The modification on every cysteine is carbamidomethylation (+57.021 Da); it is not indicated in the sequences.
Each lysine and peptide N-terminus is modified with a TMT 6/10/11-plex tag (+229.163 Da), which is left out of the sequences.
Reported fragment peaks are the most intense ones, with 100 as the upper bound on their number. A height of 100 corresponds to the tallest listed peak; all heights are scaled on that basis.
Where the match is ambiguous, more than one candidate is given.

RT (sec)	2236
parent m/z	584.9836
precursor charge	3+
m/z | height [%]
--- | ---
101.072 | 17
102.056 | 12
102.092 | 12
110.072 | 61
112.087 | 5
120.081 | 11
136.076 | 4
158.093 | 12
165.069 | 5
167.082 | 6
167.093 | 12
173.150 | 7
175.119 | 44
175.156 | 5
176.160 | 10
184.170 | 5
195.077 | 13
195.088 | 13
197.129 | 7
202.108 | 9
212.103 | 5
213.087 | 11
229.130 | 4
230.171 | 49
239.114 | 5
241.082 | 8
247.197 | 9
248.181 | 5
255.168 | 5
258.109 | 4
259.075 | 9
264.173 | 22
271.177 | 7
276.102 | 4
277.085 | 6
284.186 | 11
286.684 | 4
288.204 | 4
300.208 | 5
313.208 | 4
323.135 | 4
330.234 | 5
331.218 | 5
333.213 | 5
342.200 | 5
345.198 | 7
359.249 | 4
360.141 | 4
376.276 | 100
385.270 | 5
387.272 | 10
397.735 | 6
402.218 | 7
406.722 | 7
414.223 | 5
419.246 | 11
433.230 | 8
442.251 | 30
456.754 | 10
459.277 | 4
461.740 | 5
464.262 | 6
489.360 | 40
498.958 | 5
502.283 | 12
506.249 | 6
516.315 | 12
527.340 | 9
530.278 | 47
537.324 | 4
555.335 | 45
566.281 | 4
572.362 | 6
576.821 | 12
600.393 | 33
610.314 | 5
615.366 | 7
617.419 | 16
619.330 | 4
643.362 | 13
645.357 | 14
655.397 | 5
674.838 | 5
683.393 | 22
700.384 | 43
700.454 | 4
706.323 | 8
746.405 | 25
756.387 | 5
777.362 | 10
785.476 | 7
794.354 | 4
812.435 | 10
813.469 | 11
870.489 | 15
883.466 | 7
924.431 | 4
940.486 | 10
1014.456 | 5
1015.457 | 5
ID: DGQLGLGHTEEVLR 90%
Modifications: only the fixed ones
Calculated mass: 1751.9369 Da
Precursor error: -4.5 ppm
Bond coverage: 13 of 13
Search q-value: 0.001
Precursor neutral mass: 1751.929 Da
Order not shown by the fragments: none
Fragment annotation: 175.12: y1, 288.20: y2, 387.27: y3, 516.32: y4, 645.36: y5, 746.41: y6, 883.47: y7, 940.49: y8, 345.20: b1, 402.22: b2, 530.28: b3, 643.36: b4, 700.38: b5, 813.47: b6, 870.49: b7, 158.09: y1-NH3, 271.18: y2-NH3, 433.23: y7-H2O^2+, 461.74: y8-H2O^2+, 610.31: b10-H2O^2+, 674.84: b11-H2O^2+, 502.28: a3, 615.37: a4, 785.48: a6, 360.14: internal-TEE, 101.07: imm. Q, 102.06: imm. E, 110.07: imm. H, 112.09: imm. R-NH3, 230.17: whole tag

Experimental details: The sample originates from Mus musculus. Recorded for this sample: strain: C57BL/6 background; material: tibialis anterior muscle; health: mixed: healthy and Duchenne muscular dystrophy models; time: 16 weeks of age; multiplexed genotypes: wild type, mdx, mdx52 (3 mice each); fraction: IEF fraction 48. Proteins were cut into peptides with trypsin. Instrument = Q Exactive; fragmentation = HCD.